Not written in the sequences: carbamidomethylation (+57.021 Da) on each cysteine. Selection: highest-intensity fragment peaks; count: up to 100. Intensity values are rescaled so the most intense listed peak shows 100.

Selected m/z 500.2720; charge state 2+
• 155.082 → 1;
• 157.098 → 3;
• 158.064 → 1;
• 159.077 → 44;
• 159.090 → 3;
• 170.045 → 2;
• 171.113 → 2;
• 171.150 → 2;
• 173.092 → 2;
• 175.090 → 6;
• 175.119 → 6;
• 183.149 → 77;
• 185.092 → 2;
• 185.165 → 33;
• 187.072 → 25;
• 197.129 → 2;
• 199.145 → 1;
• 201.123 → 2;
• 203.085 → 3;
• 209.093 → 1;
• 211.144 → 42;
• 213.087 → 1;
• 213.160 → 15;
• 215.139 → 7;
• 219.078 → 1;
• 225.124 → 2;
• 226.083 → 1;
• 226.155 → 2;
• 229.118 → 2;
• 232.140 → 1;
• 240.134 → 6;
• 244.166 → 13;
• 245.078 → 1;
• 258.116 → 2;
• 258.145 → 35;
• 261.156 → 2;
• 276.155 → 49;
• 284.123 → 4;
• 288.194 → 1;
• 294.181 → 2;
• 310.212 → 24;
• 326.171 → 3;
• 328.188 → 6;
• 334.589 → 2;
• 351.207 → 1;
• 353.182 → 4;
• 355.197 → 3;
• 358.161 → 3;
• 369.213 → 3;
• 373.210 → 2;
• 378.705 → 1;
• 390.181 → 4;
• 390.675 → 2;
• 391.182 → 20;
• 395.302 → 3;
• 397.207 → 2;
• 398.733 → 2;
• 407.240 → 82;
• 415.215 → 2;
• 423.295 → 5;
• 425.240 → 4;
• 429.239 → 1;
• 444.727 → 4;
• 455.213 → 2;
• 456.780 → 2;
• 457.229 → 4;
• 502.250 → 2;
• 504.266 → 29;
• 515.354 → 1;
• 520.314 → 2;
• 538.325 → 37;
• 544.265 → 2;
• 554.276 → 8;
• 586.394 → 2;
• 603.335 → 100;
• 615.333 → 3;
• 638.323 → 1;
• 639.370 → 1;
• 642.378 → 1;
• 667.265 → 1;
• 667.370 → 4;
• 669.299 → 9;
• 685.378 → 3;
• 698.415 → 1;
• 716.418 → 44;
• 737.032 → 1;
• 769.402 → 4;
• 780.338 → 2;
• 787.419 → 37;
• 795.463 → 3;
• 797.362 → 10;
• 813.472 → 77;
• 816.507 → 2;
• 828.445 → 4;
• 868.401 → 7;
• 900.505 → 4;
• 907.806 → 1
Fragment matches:
159.077 a2
183.149 internal PI-CO
185.165 internal IV-CO
187.072 b2
201.123 internal LD-CO
211.144 internal PI
213.160 internal IV
229.118 internal LD
245.078 internal DE
258.145 y2-H2O
276.155 y2
284.123 b3
310.212 internal PIV
328.188 internal VLD
358.161 internal LDE
369.213 a4
391.182 y3
397.207 b4
407.240 y7++
423.295 internal PIVL
457.229 internal VLDE
504.266 y4
538.325 internal PIVLD
603.335 y5
667.370 internal PIVLDE
698.415 y6-H2O
716.418 y6
795.463 y7-H2O
813.472 y7
Best hit: GEPIVLDEK (confidence 0.99)
Modified residues: none | Molecular formula: C44H74N10O16 | Precursor mass error: +1.0 ppm | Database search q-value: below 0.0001 | Source protein: Septum site-determining protein MinD (minD2, O67033) | Species: Aquifex aeolicus | Stretches of unproven order: G1-E2, E8-K9
Probable second peptide in the scan: MAQDFTMR (2+, m/z 500.22): y1 175.119, b2 203.085, y4 554.276, y5 669.299, y6 797.362, y7 868.401

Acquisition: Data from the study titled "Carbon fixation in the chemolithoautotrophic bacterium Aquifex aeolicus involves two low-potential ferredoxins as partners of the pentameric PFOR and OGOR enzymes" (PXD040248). In terms of species, the sample is from Aquifex aeolicus. Sample conditions: strain: VF5; material: cells; medium: SME mineral medium with thiosulfate under H2/CO2; time: late exponential phase; extract: total protein extract (5% SDS), S-Trap digestion. Protease used: trypsin. MS/MS on Q Exactive, fragmentation by HCD.